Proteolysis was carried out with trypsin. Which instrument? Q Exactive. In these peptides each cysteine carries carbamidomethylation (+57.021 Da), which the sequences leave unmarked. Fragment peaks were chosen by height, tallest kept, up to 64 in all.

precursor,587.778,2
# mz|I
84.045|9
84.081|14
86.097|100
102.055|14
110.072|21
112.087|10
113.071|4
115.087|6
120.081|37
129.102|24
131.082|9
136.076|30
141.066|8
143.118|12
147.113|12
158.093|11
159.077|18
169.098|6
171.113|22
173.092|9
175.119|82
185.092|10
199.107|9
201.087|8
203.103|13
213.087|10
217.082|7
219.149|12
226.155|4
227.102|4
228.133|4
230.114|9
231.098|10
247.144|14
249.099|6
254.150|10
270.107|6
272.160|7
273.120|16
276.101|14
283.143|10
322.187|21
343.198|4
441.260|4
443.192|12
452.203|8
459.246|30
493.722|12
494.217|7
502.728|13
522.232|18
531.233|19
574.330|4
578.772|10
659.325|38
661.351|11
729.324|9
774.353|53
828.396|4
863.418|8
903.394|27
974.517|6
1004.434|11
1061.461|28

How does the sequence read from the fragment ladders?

Neutral precursor mass: 1173.541 Da, from m/z 587.778 at charge 2+.

y series, read from the C-terminus, starting from water plus a proton (19.018):
y1 175.119: +156.101 = R
y2 322.187: +147.068 = F
y3 459.246: +137.059 = H
y5 659.325: +200.079 = a gap, perhaps A + E
y6 774.353: +115.028 = D
y7 903.394: +129.041 = E
y8 1004.434: +101.040 = T
y9 1061.461: +57.027 = G
Last y ion to whole peptide (MH+): 113.09 = L/I

b ions in order from the N-terminus, measured from a proton (1.007):
b2 171.113: +170.106 = a gap, perhaps A + V, or G + L/I
b3 272.160: +101.047 = T

These steps get as far as LGTED<gap 200.079>HFR, leaving the gaps open. Any L could be I.

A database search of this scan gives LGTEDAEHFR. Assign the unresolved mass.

200.079: AE, 200.080 by calculation
The peptide's calculated mass is 1173.541 Da.

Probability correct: 99%
Fragment matches: 86.10 imm L/I; 175.12 y1; 774.35 y6; 659.33 y5; 120.08 imm F; 459.25 y3; 1061.46 y9; 903.39 y7; 171.11 b2; 110.07 imm H; 322.19 y2; 531.23 y9++; 522.23 y9-H2O++; 159.08 internal-GT; 102.06 imm E; 203.10 internal-TE-CO; 502.73 y8++; 493.72 y8-H2O++; 443.19 y7-H2O++; 143.12 a2; 1004.43 y8; 158.09 y1-NH3; 231.10 internal-TE; 112.09 imm R-NH3; 213.09 internal-TE-H2O; 254.15 b3-H2O; 578.77 p-H2O++; 131.08 internal-GT-CO; 84.05 imm E-H2O; 173.09 internal-AE-CO; 452.20 y7++; 201.09 internal-AE; 141.07 internal-GT-H2O; 272.16 b3